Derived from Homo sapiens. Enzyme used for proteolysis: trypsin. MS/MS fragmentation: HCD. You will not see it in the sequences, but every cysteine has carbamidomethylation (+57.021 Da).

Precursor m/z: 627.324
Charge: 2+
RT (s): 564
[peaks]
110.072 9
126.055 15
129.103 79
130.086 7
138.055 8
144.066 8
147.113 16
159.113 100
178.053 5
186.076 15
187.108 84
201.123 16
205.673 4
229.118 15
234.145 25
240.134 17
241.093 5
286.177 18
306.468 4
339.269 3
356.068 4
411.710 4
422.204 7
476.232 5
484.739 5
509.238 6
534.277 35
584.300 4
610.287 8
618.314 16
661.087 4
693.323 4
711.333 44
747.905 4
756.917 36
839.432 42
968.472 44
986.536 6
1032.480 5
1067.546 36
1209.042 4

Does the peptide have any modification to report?
The answer is no.

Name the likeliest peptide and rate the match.
SVVEKTTSGMSK
Confidence: 99%
Not ruled out: -

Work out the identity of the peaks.
129.103  y1-H2O
130.086  y1-NH3
147.113  y1
159.113  a2
187.108  b2
201.123  internal VE-CO
229.118  internal VE
234.145  y2
286.177  b3
411.710  y8-NH3++
422.204  y4
476.232  y9-NH3++
484.739  y9++
509.238  y5
534.277  y10++
610.287  y6
618.314  parent-H2O++
693.323  y7-H2O
711.333  y7
839.432  y8
968.472  y9
1067.546  y10

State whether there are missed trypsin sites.
1, located after K5.

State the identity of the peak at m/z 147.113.
mz=147.113; ion=y1; description=the last residue (K), charge 1+